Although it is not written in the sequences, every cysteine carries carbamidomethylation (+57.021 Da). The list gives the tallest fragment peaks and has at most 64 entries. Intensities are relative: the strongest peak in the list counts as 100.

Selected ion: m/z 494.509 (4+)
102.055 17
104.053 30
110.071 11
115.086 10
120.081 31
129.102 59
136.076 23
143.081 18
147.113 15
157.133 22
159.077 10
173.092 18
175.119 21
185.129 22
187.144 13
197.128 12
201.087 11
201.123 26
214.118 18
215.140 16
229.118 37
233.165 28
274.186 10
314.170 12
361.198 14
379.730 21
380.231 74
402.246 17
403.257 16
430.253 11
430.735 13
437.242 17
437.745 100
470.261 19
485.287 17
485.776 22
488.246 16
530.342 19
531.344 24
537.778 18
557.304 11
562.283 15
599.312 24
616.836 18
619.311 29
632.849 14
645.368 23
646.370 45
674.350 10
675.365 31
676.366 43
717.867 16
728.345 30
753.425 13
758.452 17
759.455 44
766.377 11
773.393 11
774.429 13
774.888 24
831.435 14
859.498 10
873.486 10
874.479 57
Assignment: IAELNSDMEIKQAEAGKK (confidence 0.90)
PTMs: none
Calculated mass: 1974.0092 Da
Intensity explained: 20%
Backbone bonds with an ion: 8 of 17
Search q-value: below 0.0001
Measured neutral mass: 1974.007 Da
Residues whose order the peaks leave open: I1-A2, M8-I10, K11-K17
Peak identities:
102.055 17 imm(E)
104.053 30 imm(M)
110.071 11 n/a
115.086 10 n/a
120.081 31 n/a
129.102 59 y1-18
136.076 23 n/a
143.081 18 n/a
147.113 15 y1
157.133 22 a2
159.077 10 n/a
173.092 18 n/a
175.119 21 n/a
185.129 22 b2
187.144 13 n/a
197.128 12 n/a
201.087 11 n/a
201.123 26 n/a
214.118 18 n/a
215.140 16 n/a
229.118 37 n/a
233.165 28 n/a
274.186 10 n/a
314.170 12 b3
361.198 14 n/a
379.730 21 n/a
380.231 74 n/a
402.246 17 n/a
403.257 16 n/a
430.253 11 y8^2
430.735 13 n/a
437.242 17 n/a
437.745 100 n/a
470.261 19 n/a
485.287 17 n/a
485.776 22 n/a
488.246 16 n/a
530.342 19 n/a
531.344 24 n/a
537.778 18 n/a
557.304 11 n/a
562.283 15 n/a
599.312 24 n/a
616.836 18 y11^2
619.311 29 n/a
632.849 14 n/a
645.368 23 n/a
646.370 45 n/a
674.350 10 y12^2
675.365 31 n/a
676.366 43 n/a
717.867 16 y13^2
728.345 30 n/a
753.425 13 n/a
758.452 17 n/a
759.455 44 n/a
766.377 11 y14-17^2
773.393 11 n/a
774.429 13 n/a
774.888 24 y14^2
831.435 14 y15^2
859.498 10 y8
873.486 10 n/a
874.479 57 n/a
Looks chimeric with: IDLDKLNR, 2+, precursor 493.79. Ions: 175.119: y1, 229.118: b2, 402.246: y3, 530.342: y4, 645.368: y5, 758.452: y6

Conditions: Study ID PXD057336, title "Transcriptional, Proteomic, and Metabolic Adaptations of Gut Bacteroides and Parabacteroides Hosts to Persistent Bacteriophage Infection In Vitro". The proteins were cleaved with trypsin. The spectra come from Orbitrap Exploris 480, and fragmentation was by HCD.